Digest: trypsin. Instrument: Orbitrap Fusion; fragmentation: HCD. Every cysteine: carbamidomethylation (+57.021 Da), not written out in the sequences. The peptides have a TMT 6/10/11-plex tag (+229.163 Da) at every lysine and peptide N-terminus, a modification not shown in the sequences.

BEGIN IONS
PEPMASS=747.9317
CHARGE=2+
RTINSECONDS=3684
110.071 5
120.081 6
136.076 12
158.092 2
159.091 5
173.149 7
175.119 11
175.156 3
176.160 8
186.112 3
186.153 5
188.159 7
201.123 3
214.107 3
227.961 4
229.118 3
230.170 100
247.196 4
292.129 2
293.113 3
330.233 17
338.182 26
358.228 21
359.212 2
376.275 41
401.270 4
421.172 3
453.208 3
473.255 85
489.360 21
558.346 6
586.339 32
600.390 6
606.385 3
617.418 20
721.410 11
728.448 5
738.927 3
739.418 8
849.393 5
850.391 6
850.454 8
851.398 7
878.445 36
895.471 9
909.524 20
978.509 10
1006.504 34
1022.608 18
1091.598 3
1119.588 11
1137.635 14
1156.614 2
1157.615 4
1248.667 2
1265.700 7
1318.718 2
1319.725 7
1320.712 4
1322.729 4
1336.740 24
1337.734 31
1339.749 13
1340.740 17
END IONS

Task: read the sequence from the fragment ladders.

Precursor m/z 747.9317 at 2+ works out to 1493.849 Da neutral mass.

The y series is read from the C-terminus and starts from water plus a proton (19.018):
y1 376.275: +357.257 = K(+229.16)
y2 489.360: +113.085 = L/I
y3 617.418: +128.058 = Q
y5 909.524: +292.106 = a gap (could be E + Y, in either order)
y6 1022.608: +113.084 = L/I
y7 1137.635: +115.027 = D
From the final y ion to the whole peptide (MH+): 357.22 = Q with the terminal +229.16

In the b series, reading runs from the N-terminus and begins at a proton (1.007):
b1 358.228: +357.221 = Q with the terminal +229.16
b2 473.255: +115.027 = D
b3 586.339: +113.084 = L/I
b5 878.445: +292.106 = a gap (could be E + Y, in either order)
b6 1006.504: +128.059 = Q
b7 1119.588: +113.084 = L/I
Final b -> MH+ less water: 357.26 = K(+229.16)

Reading, N- to C-terminus: QDL<gap 292.106>QLK (unresolved stretches are given as masses). L is written for L/I.

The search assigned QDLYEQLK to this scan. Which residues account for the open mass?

- YE: calculated 292.106, observed 292.106
Its calculated mass is 1493.850 Da, and the precursor gives 1493.849.

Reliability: very high
Ions assigned:
- imm(Y), 136.076
- int DL-CO, 201.123
- int DL, 229.118
- intact tag, 230.170
- int YE, 293.113
- a1, 330.233
- b1, 358.228
- y1, 376.275
- int YEQ, 421.172
- b2, 473.255
- y2, 489.360
- a3, 558.346
- b3, 586.339
- y3-NH3, 600.390
- y3, 617.418
- y4-H2O, 728.448
- parent-H2O(2+), 738.927
- parent-NH3(2+), 739.418
- a5, 850.454
- b5, 878.445
- y5, 909.524
- a6, 978.509
- b6, 1006.504
- y6, 1022.608
- a7, 1091.598
- b7, 1119.588
- y7, 1137.635